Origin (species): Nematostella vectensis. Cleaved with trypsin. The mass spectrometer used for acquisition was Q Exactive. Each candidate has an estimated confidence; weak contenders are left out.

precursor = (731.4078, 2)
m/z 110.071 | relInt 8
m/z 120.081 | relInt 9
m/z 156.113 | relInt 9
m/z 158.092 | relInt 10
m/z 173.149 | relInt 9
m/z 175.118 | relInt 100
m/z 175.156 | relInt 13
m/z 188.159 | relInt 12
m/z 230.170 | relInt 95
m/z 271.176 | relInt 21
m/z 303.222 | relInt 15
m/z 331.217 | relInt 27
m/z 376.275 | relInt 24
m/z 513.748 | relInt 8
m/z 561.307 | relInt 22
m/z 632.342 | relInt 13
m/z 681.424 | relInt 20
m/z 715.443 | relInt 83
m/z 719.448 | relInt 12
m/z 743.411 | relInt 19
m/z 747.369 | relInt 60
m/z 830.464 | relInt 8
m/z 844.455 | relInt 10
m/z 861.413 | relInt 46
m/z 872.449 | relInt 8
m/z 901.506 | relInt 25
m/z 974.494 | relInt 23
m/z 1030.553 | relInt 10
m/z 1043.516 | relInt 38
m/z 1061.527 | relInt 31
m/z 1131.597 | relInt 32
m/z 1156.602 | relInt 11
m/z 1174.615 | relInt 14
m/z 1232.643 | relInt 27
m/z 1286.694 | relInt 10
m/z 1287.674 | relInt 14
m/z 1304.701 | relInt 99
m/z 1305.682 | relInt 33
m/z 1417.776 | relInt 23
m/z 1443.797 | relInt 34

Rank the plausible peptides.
{"[TMT6plex]-TTEADNLSIIR": "firm"}

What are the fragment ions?
175.118: y1 | 230.170: whole tag | 715.443: y6 | 747.369: b5 | 861.413: b6 | 1043.516: b8-H2O | 1131.597: y10 | 1061.527: b8 | 331.217: b1 | 901.506: y8 | 974.494: b7 | 561.307: b3 | 271.176: y2-NH3 | 303.222: a1 | 1174.615: b9 | 632.342: b4 | 1156.602: b9-H2O | 158.092: y1-NH3 | 1030.553: y9 | 830.464: y7